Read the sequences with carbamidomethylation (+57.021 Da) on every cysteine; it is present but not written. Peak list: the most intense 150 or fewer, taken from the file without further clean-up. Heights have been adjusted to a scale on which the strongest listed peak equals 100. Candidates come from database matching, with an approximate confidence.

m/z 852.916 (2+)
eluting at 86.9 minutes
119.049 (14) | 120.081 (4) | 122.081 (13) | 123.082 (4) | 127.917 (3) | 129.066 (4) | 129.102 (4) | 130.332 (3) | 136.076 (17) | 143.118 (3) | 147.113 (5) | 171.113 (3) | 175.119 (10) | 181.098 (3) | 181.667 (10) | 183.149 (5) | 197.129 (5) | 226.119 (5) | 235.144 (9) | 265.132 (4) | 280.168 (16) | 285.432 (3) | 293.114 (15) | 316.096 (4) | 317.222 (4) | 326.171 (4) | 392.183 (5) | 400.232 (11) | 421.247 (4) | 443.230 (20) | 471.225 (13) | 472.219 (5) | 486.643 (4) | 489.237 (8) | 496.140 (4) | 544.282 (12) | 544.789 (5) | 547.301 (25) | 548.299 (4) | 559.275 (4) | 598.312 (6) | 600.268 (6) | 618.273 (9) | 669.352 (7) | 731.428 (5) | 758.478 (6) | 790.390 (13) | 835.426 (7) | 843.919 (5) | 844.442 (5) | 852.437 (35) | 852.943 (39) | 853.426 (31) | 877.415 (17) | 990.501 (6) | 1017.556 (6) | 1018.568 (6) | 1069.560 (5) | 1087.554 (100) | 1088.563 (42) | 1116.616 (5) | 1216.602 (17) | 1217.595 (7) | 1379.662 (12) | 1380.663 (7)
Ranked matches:
#1 EPVYEPLSGADFPAGR (confidence 99%)
PTMs: none; Chemical formula: C77H113N19O25; Monoisotopic mass: 1703.8155 Da; Explained intensity: 55%; Bond coverage: 9 of 15; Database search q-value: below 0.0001; Organism: Mycobacterium tuberculosis; Observed mass: 1703.817 Da; Order not fixed by the main ion series: E1-V3, G9-D11, P13-G15
Interpreted peaks:
120.081 → F immonium
129.066 → int. GA
136.076 → Y immonium
175.119 → y1
197.129 → int. PV
226.119 → int. PAG
293.114 → int. YE
326.171 → b3
392.183 → int. VYE
400.232 → y4
471.225 → b4-18
489.237 → b4
544.282 → y11^2+
544.789 → y11^2+ iso1
547.301 → y5
548.299 → y5 iso1
600.268 → b5-18
618.273 → b5
790.390 → y8
843.919 → parent-18^2+
877.415 → y9
990.501 → y10
1087.554 → y11
1088.563 → y11 iso1
1216.602 → y12
1217.595 → y12 iso1
1379.662 → y13
1380.663 → y13 iso1

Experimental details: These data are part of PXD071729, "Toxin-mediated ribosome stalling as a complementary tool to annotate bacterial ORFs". Taxonomy: Mycobacterium tuberculosis H37Rv. Protease for the digest: trypsin. Acquisition instrument: Orbitrap Eclipse.